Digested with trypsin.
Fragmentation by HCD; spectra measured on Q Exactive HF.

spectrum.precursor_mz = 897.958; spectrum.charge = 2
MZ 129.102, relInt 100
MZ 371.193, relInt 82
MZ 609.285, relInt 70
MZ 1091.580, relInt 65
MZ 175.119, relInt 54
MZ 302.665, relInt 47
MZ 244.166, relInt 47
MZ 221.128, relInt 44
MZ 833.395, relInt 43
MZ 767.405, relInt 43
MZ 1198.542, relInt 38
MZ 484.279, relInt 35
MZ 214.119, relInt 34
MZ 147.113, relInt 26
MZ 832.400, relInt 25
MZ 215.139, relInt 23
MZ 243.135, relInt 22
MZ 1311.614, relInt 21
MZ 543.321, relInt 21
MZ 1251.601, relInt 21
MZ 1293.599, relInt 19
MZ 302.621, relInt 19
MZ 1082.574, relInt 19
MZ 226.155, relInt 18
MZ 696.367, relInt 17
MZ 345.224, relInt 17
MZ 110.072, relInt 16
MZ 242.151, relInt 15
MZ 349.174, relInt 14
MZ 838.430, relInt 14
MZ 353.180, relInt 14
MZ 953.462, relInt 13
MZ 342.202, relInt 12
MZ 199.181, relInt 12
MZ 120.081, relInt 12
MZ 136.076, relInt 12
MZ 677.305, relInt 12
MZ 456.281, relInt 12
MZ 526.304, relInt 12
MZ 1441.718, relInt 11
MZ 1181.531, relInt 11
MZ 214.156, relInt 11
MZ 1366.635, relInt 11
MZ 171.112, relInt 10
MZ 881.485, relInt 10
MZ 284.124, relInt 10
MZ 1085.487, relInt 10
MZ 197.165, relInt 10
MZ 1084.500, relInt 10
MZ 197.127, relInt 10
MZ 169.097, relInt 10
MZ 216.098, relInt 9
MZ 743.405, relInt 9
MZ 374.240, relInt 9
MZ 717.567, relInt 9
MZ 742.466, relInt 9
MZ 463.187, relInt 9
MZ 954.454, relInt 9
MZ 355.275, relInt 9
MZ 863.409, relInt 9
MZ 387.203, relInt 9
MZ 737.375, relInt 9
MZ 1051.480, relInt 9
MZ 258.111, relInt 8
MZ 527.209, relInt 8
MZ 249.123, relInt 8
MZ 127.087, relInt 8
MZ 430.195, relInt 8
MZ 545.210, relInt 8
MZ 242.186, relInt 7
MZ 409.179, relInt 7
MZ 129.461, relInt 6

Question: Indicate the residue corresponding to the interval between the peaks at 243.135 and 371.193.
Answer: The residue matching the gap of 128.058 is glutamine (Q), residue mass 128.059.

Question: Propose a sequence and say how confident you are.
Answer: {"LEQLLNMDTKPYSDK": "near certain, 99%"}

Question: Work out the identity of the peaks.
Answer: y1-H2O 129.10 | immonium Y 136.08 | y1 147.11 | a2 215.14 | b2 243.14 | y3 349.17 | b3-H2O 353.18 | b3 371.19 | a4 456.28 | b4 484.28 | y5 609.29 | y6 737.38 | y14-H2O 2+ 832.40 | y7 838.43 | y8 953.46 | y9 1084.50 | y10-NH3 1181.53 | y10 1198.54 | y11-H2O 1293.60 | y11 1311.61
Further peaks fit a co-eluting peptide: VNTDDC[Carbamidomethyl]PNIASTYGIR (2+, m/z 898.42): y1 175.12 | b2 214.12 | y3 345.22 | b4 430.20 | y6 696.37 | y7 767.41 | y10 1091.58 | y12 1366.64